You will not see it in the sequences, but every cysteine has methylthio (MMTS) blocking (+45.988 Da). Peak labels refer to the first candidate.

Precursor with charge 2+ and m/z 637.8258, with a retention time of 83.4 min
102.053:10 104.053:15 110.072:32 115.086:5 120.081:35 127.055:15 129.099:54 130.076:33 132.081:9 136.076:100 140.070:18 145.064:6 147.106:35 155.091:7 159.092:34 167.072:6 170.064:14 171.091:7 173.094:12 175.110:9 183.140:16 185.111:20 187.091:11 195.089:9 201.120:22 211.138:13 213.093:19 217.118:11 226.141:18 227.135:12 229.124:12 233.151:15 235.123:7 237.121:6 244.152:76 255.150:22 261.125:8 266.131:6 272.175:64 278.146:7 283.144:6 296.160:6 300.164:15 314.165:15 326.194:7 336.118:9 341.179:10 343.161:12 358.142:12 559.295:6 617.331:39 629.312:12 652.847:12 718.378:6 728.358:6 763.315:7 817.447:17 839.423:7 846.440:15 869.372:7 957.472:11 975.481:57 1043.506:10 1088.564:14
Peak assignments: {"104.053": "imm. M", "159.092": "imm. W", "272.175": "a2", "300.164": "y5-H2O++", "358.142": "PME internal", "617.331": "y5", "629.312": "parent-NH3++", "728.358": "y6-NH3", "846.440": "y7", "869.372": "b7-NH3", "957.472": "y8-H2O", "975.481": "y8", "1088.564": "y9"}
Sequence: WIETQPMEIK (high)
Mods: none
Molecular formula: C58H91N13O17S
Calculated mass: 1273.6377 Da
Precursor mass error: -0.5 ppm
Matched intensity: 26%
Bonds covered: 4 of 9
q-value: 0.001
Observed mass: 1273.637 Da
Order taken from the database: T4-Q5, P6-K10

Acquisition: Organism of origin: Campylobacter jejuni subsp. jejuni 81116. Conditions of this sample: strain: 81116; genome: CP000814; material: cells; extract: periplasmic proteins (osmotic shock, TCA precipitation); medium: BHI with 5% fetal bovine serum; time: 16-18 h; setting: microaerobic, 37 °C. The enzyme used for digestion was trypsin. Note that the instrument was Q Exactive.